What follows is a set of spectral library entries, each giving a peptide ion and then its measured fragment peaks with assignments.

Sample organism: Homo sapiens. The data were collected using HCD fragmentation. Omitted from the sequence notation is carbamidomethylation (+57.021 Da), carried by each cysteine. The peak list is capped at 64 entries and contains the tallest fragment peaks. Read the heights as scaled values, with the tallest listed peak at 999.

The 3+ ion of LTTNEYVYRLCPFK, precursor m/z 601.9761
795.3928 (999) (y12^2),
120.0812 (678) (F immonium),
147.1130 (609) (y1),
187.1443 (530) (a2),
129.1025 (523) (y1-H2O),
845.9163 (468) (y13^2),
130.0866 (416) (y1-NH3),
391.2344 (381) (y3),
136.0759 (348) (Y immonium),
215.1390 (348) (b2),
142.1229 (305),
552.2746 (300),
143.1181 (291),
110.0717 (279),
744.8635 (279) (y11^2),
983.5128 (195) (y7),
623.3264 (194) (y9^2),
216.0985 (191) (internal TN),
197.1292 (188) (b2-H2O),
687.8492 (173) (y10^2),
102.0553 (157) (E immonium),
152.1075 (148),
201.1245 (145),
786.8788 (142) (y12-NH3^2),
971.2454 (138),
185.0927 (136) (internal TT-H2O),
157.1341 (134),
101.0715 (131),
1245.6373 (129) (y9),
1199.5406 (127),
244.0933 (126) (internal NE),
217.1341 (125),
185.1655 (121),
171.1136 (118),
169.1338 (115),
203.1034 (115) (internal TT),
244.1672 (110),
1082.5775 (72) (y8),
173.1284 (70),
837.4116 (69) (y13-NH3^2),
787.3900 (69),
260.1973 (68),
156.0767 (68),
971.5125 (67),
183.1499 (66),
827.9035 (66),
345.1406 (66) (internal TNE),
499.3040 (64),
850.9153 (64),
294.1820 (62) (y2),
646.3680 (62),
1517.9514 (61),
211.1446 (60),
159.0910 (60),
542.2936 (58) (y8^2 13C),
167.0823 (50),
786.3868 (50) (y12-H2O^2),
746.0451 (49),
187.0720 (49),
738.3891 (48),
736.3610 (47) (y11-NH3^2),
233.1672 (47),
125.1079 (47),
541.7935 (46) (y8^2)
How sure: almost certain